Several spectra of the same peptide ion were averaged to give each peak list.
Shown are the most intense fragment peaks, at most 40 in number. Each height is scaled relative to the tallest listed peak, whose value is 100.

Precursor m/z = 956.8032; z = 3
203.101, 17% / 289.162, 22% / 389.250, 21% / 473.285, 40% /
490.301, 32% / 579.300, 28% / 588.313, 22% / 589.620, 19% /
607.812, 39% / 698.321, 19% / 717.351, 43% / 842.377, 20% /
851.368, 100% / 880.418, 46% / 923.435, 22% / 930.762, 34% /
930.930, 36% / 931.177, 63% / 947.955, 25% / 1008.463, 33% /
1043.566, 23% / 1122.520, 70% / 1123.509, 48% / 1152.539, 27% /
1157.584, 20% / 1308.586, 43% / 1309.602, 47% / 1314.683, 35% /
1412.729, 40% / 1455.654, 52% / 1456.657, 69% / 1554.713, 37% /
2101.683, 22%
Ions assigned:
289.16 y2
473.29 y4
588.31 y5
717.35 y6
880.42 y7
1008.46 y8
1123.51 y9
1309.60 y10
1456.66 y11
389.25 b3
490.30 b4
1043.57 b9
1157.58 b10
579.30 b10 2+
607.81 b11 2+
1412.73 b13
Plausible peptides:
1) KFITPDNVQNGVVFWN(deam)QYEDALNR: 70%
2) KFITPDNVQN(deam)GVVFWNQYEDALNR: 25%
The peaks do not settle the modification site.
Source protein: Membrane-bound lytic murein transglycosylase B (mltB, P41052)
Location: 120-143
Species: Escherichia coli

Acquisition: The sample analysed here came from Escherichia coli. Fragmented by HCD.